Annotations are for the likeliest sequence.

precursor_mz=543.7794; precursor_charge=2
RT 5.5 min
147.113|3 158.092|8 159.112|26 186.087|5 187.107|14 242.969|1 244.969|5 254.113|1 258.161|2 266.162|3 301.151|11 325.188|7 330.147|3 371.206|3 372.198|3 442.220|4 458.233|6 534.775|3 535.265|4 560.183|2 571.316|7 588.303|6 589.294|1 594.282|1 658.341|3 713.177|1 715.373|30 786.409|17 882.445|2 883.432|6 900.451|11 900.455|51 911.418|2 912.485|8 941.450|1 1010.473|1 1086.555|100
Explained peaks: 147.113 y1 +K | 371.206 y3 +SH | 458.233 y4 +S | 571.316 y5 +I | 658.341 y6 +S | 715.373 y7 +G | 786.409 y8 +A | 900.455 y9 +N | 187.107 b2 +SV | 301.151 b3 +N | 266.162 y2-H2O | 882.445 y9-H2O | 883.432 y9-NH3 | 442.220 y9-NH3²⁺ | 159.112 a2 | 534.775 parent-H2O²⁺ | 535.265 parent-NH3²⁺ | 1086.555 parent | 158.092 int NA-CO | 186.087 int NA
Candidate sequences:
1. SVNAGSISSHK: firm, 99%
Formula: C44H75N15O17
Explained intensity: 84%
Precursor neutral mass: 1085.544 Da
Order not shown by the fragments: S1-V2, S9-H10

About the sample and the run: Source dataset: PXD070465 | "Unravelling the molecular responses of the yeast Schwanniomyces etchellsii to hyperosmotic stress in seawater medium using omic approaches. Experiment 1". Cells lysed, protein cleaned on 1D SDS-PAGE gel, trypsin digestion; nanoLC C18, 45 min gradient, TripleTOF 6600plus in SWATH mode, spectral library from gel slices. The sample: organism: Schwanniomyces etchellsii; strain: CECT 11406; material: yeast cells. The sample was digested using trypsin. Instrument used: TripleTOF 6600+.